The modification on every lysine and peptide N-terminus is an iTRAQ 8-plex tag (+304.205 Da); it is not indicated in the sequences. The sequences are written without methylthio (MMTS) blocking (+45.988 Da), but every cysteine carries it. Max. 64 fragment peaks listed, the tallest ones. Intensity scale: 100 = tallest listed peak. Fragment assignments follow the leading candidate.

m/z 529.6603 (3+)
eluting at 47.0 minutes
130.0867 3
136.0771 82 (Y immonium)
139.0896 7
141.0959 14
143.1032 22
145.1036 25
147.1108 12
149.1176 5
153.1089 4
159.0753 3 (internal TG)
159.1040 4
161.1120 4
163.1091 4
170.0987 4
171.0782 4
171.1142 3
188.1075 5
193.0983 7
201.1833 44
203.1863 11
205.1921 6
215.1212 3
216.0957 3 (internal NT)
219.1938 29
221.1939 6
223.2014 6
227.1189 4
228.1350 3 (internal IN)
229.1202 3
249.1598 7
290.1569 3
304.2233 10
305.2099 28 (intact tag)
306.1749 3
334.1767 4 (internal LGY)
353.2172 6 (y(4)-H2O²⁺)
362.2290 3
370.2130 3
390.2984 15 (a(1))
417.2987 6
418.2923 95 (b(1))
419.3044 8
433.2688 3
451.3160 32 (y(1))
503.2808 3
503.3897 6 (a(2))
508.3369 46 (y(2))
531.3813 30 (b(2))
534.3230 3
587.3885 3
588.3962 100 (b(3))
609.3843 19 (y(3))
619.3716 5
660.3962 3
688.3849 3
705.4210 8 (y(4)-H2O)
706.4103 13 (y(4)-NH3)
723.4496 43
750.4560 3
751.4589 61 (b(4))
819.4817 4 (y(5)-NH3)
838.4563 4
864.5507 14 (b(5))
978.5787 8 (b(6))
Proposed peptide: ILGYINTGK - near certain, 99%
Modified residues: only the fixed ones | Calculated mass: 1585.9653 Da | Precursor error: -3.9 ppm | Explained intensity: 62% | Bond coverage: 8 of 8 | Protein match: Aldehyde dehydrogenase, mitochondrial (ALDH2, P05091) | Precursor neutral mass: 1585.959 Da

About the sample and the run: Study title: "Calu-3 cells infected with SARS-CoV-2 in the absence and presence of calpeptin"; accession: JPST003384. Sample species: Homo sapiens. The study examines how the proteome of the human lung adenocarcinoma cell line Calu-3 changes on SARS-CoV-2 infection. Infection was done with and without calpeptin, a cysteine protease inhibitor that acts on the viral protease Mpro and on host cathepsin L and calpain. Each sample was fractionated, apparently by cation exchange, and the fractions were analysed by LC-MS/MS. The sample: strain: Calu-3; material: cells. Digestion: trypsin. Tandem mass spectra were obtained on TripleTOF 5600.